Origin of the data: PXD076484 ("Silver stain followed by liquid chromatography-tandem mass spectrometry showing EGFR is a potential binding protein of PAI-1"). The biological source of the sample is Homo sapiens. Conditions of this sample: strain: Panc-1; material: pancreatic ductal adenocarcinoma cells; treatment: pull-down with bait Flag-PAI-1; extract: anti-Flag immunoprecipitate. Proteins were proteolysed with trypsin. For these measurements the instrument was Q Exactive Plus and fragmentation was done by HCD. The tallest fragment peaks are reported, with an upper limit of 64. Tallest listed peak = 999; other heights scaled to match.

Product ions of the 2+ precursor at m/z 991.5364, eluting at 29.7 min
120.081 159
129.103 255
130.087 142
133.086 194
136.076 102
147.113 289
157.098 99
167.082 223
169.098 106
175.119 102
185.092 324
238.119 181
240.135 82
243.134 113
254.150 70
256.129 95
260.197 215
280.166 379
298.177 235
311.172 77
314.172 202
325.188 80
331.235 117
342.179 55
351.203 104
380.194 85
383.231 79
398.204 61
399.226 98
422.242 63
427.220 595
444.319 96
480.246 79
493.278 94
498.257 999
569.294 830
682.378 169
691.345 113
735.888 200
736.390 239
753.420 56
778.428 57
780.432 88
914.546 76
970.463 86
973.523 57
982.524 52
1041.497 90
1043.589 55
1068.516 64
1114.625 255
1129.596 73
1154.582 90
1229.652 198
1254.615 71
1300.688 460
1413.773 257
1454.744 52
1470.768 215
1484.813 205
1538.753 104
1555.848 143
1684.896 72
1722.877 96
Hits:
1) (+26.02)-ASLEAAIADAEQRGELAIK: fairly high
Modified residues: an acetaldehyde adduct on the N-terminus
Precursor mass error: +5.2 ppm
Explained intensity: 71%
Bonds covered: 14 of 18
Source protein: Keratin, type II cytoskeletal 8 (KRT8, P05787)
Position in protein: 329-347
Species: Homo sapiens
Precursor neutral mass: 1981.058 Da
Order not shown by the fragments: A1-S2, Q12-E15
What each peak is: y1+ 147.11, y2+ 260.20, y3+ 331.24, y4+ 444.32, y8+ 914.55, y9+ 1043.59, y10+ 1114.63, y11+ 1229.65, y12+ 1300.69, y13+ 1413.77, y14+ 1484.81, y15+ 1555.85, y15++ 778.43, y16+ 1684.90, b2+ 185.09, b3+ 298.18, b4+ 427.22, b5+ 498.26, b6+ 569.29, b7+ 682.38, b8+ 753.42, b11+ 1068.52, b15+ 1538.75, b17+ 1722.88, y1-H2O+ 129.10, y1-NH3+ 130.09, b2-H2O+ 167.08, b3-H2O+ 280.17, b5-H2O+ 480.25, a2+ 157.10, a4+ 399.23, p-H2O++ 982.52, LE internal 243.13, LEA internal 314.17